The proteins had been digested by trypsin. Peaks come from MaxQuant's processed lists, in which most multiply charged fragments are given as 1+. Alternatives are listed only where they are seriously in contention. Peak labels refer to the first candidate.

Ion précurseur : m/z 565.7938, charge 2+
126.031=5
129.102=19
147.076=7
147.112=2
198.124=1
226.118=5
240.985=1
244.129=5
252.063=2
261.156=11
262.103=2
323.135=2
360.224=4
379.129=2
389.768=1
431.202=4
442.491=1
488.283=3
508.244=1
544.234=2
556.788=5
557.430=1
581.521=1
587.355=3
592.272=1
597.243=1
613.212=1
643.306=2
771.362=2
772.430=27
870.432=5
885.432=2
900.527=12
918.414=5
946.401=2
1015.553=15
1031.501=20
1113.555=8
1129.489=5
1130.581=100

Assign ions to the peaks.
{"147.112": "y_1 +K", "261.156": "y_2 +N", "360.224": "y_3 +V", "488.283": "y_4 +Q", "587.355": "y_5 +V", "772.430": "y_7 +GQ", "900.527": "y_8 +K", "1015.553": "y_9 +D", "544.234": "b_5", "643.306": "b_6 +V", "771.362": "b_7 +Q", "870.432": "b_8 +V", "129.102": "y_1-H2O", "244.129": "y_2-NH3", "556.788": "precursor-H2O(2+)", "1130.581": "precursor"}

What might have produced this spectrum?
1. DDKGQVQVNK (very high, 99%)

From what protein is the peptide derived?
Glutamate dehydrogenase (A0A913XDK2), residues 71 to 80.